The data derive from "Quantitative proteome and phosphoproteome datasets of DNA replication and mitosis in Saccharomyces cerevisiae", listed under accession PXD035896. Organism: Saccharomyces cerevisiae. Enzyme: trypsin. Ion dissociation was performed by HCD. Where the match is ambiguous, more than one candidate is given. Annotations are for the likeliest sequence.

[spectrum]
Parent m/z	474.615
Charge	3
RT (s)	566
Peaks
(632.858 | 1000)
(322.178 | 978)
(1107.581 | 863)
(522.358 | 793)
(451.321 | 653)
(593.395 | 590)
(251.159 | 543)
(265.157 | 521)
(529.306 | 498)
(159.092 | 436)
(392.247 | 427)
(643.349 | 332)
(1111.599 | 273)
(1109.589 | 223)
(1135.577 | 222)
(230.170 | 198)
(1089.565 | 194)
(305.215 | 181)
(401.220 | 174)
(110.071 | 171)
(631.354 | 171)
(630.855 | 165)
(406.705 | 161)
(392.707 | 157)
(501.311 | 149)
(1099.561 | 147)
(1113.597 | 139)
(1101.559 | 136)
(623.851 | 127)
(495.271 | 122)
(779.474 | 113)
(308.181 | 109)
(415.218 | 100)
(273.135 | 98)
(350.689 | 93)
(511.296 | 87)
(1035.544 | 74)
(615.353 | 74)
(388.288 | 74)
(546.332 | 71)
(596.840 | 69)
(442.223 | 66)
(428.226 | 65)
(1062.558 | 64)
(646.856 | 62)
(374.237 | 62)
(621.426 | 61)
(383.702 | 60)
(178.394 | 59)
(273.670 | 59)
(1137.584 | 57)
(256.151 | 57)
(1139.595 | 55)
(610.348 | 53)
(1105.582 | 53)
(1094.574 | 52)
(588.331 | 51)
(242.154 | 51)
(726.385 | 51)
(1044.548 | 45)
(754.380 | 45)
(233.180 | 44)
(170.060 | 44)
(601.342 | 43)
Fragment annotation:
451.32 y1 +K[+304.2071]
522.36 y2 +A
593.40 y3 +A
779.47 y4 +W
392.25 b1 +[+304.2071]-S
529.31 b2 +H
265.16 b2++
643.35 b3 +N
322.18 b3++
415.22 b4++ +W
511.30 b2-H2O
256.15 b2-H2O++
406.71 b4-NH3++
442.22 b5-NH3++
501.31 a2
615.35 a3
110.07 H immonium
159.09 W immonium
305.22 intact tag
Leading candidate: [+304.2071]-SHNWAAK[+304.2071] - strong
Molecular formula: C52[13C]14H102N14[15N]4O16 | Matched intensity: 49% | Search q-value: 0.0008 | Taxon: Saccharomyces cerevisiae | Order not shown by the fragments: none